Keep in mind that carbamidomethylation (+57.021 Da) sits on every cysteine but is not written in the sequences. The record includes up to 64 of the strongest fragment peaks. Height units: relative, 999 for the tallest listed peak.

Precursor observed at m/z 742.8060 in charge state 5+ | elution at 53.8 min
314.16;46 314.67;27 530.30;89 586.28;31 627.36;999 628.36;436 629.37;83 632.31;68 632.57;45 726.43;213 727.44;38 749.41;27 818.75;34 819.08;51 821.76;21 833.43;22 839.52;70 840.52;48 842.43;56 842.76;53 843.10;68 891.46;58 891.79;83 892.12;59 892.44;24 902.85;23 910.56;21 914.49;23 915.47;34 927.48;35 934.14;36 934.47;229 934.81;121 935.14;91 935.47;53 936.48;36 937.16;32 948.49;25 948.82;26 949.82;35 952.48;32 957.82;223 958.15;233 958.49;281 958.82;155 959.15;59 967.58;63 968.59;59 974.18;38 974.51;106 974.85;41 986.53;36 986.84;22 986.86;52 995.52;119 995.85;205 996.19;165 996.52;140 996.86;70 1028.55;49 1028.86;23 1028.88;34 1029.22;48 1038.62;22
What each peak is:
530.30 y4
627.36 y5 +P
726.43 y6 +V
839.52 y7 +L
910.56 y8 +A
967.58 y9 +G
1038.62 y10 +A
927.48 b16(2+)
891.79 b23(3+)
934.47 b25(3+) +AG
995.85 b27(3+) +AL
996.52 b17-18(2+)
957.82 y18(2+) or b26(3+)
628.36 y5 isotope
727.44 y6 isotope
840.52 y7 isotope
Peptide: NPNALERFRVSEVFHGRLAM(ox)LAFAGALVPELLR (prob. 90%)
Error: -2.8 ppm | Explained intensity: 50% | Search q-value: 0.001 | Protein: Chloroplast light-harvesting complex I protein (Lhca9, A8HPE0) | Residues: 406-438 | Neutral mass: 3708.994 Da | Order not fixed by the main ion series: N1-G16, R17-F23, E30-R33

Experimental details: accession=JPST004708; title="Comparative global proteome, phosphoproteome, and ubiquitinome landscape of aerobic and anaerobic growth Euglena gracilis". The sample comes from Euglena gracilis. Recorded for this sample: strain: NIES-48; material: cells; treatment: anaerobic (sealed, dark, no shaking, 2 days); medium: nitrogen-free modified Cramer-Myers medium pH 3.5; extract: K-epsilon-GG ubiquitin remnant peptide enrichment; method: timsTOF HT, 60 min gradient, DDA. Protein digestion was performed with trypsin. The fragment scans are low resolution (about ±0.5 m/z).